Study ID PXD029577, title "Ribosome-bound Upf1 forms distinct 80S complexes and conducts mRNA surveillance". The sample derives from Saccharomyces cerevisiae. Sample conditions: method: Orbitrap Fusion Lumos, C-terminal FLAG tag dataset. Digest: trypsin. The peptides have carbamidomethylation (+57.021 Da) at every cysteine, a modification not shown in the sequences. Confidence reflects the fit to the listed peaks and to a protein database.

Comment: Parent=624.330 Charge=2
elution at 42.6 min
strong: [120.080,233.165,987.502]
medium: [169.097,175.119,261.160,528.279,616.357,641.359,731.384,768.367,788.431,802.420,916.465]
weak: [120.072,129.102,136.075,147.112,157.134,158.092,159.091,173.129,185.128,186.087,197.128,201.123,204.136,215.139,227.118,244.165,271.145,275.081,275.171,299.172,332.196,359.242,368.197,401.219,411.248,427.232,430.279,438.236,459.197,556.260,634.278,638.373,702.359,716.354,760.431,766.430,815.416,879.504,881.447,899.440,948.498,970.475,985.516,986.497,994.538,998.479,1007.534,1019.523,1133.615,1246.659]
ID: FIANADWAALR
Probability correct: 99%
Close rivals: nothing close
Modified residues: none
Share of listed intensity explained: 61%
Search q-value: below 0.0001
Assigned peaks: 987.50 (y9+), 233.17 (a2+), 120.08 (Imm-F), 616.36 (y5+), 916.47 (y8+), 261.16 (b2+), 731.38 (y6+), 802.42 (y7+), 175.12 (y1+), 970.48 (y9-NH3+), 157.13 (internal-IA-CO), 185.13 (internal-IA), 430.28 (y4+), 186.09 (internal-AN), 899.44 (y8-NH3+), 158.09 (y1-NH3+), 332.20 (b3+), 159.09 (Imm-W), 299.17 (internal-IAN), 359.24 (y3+)